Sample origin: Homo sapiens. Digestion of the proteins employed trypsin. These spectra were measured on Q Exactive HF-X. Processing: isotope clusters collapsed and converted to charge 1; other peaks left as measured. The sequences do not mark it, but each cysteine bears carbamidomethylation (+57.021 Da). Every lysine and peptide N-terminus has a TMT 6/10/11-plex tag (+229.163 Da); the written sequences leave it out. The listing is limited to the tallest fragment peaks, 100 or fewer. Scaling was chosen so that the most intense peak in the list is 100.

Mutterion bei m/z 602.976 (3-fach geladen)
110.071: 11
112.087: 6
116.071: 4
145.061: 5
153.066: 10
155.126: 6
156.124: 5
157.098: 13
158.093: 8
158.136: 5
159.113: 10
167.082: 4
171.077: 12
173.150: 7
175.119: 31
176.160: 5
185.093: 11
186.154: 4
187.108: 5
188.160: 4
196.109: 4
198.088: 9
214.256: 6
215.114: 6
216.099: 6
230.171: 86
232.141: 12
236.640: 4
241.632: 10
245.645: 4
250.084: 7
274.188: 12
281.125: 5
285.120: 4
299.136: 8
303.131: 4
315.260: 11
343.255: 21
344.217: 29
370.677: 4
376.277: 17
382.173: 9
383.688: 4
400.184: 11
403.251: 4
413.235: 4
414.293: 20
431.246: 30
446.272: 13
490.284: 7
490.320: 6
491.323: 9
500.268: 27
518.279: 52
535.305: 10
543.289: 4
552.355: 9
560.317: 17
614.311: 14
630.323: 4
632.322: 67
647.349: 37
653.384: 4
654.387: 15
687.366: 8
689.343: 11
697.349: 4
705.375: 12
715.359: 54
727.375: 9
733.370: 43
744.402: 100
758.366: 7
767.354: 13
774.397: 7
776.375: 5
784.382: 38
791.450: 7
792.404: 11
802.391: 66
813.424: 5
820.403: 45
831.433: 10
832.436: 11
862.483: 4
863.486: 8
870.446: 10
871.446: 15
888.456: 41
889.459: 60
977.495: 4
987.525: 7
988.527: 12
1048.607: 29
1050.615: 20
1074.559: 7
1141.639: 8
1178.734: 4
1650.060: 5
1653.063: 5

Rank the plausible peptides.
NSSNTSVGSPSNTIGR (very strong)

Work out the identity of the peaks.
y1 = 175.119, y2 = 232.141, y4 = 446.272, y5 = 560.317, y6 = 647.349, y7 = 744.402, y8 = 831.433, y9 = 888.456, y10 = 987.525, y11 = 1074.559, b1 = 344.217, b2 = 431.246, b3 = 518.279, b4 = 632.322, b5 = 733.370, b6 = 820.403, y1-NH3 = 158.093, y2-NH3 = 215.114, y5-NH3 = 543.289, y6-NH3 = 630.323, y7-NH3 = 727.375, y8-H2O = 813.424, y9-H2O = 870.446, b2-H2O = 413.235, b3-H2O = 500.268, b4-H2O = 614.311, b5-H2O = 715.359, b6-H2O = 802.391, a2 = 403.251, a3 = 490.284, a5 = 705.375, a6 = 792.404, int(GS) = 145.061, int(VG) = 157.098, int(SV-CO) = 159.113, int(SP-H2O) = 167.082, int(SP) = 185.093, int(SV) = 187.108, int(NT-H2O) = 198.088, int(NT) = 216.099, int(PSN-H2O) = 281.125, int(SNT-H2O) = 285.120, int(PSN) = 299.136, int(SNT) = 303.131, int(PSNT) = 400.184, immonium R-NH3 = 112.087, tag ion = 230.171

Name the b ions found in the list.
b1, b2, b3, b4, b5 and b6.